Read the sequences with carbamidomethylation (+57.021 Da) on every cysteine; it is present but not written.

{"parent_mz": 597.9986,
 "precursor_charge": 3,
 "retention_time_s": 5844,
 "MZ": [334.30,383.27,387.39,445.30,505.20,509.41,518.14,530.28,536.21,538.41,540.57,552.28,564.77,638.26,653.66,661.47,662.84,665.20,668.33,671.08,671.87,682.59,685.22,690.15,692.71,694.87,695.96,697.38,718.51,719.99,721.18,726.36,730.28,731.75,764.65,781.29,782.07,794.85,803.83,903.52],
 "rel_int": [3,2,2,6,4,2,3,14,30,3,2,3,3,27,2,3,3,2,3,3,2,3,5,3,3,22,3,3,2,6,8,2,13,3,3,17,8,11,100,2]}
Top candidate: SVFALTNGIYPHKVVF (prob. 99%)
PTMs: none
Molecular formula: C87H130N20O21
Calculated mass: 1790.9719 Da
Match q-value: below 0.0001
What each peak is: y6 (726.36), y9^2 (530.28), y11^2 (638.26), y12^2 (694.87), y13^2 (730.28), y14^2 (803.83), y14^3 (536.21), b3 (334.30), b9 (903.52), b14^2 (764.65), y14-H2O^2 or y14-NH3^2 (794.85)

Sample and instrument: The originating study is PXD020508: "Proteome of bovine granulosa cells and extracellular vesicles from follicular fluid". The sample material stems from Bos taurus. Conditions of this sample: material: follicular fluid extracellular vesicles; setting: small antral follicles 3-6 mm; extract: SDS-PAGE 10 bands, in-gel trypsin digest. Digestion of the proteins employed trypsin. Acquisition was done on LTQ Orbitrap Velos. Fragment m/z values are accurate only to about 0.5.